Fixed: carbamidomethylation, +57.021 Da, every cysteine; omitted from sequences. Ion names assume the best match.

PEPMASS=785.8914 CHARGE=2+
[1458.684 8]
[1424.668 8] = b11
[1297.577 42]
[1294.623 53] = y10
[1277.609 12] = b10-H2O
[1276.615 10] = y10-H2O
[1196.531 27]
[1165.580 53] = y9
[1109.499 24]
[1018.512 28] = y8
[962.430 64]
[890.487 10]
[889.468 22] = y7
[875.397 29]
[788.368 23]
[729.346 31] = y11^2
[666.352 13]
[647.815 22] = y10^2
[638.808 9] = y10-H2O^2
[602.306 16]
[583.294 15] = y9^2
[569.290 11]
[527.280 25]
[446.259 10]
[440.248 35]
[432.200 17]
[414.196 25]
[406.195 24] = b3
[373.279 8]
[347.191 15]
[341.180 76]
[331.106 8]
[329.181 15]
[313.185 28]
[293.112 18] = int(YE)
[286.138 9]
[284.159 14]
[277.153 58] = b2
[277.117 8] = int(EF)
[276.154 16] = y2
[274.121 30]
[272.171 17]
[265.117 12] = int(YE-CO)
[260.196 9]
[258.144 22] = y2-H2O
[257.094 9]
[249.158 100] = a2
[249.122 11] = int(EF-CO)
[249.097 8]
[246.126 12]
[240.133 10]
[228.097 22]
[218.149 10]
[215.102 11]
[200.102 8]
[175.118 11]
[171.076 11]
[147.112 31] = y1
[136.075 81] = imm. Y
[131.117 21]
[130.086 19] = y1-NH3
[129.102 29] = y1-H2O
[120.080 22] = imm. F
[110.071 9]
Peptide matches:
- IYEFENTRIEEK: 0.99
Mods: none | Error: +0.5 ppm | Explained intensity: 49% | Bonds covered: 7 of 11 | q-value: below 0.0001 | Source protein: Envoplakin-like (LOC115575925, A0A671TZM8) | Position in protein: 1125-1136

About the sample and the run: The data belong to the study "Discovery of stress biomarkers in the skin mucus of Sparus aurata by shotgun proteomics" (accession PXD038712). organism=Sparus aurata. The digest was prepared with trypsin. Measurements were performed with Q Exactive as the instrument.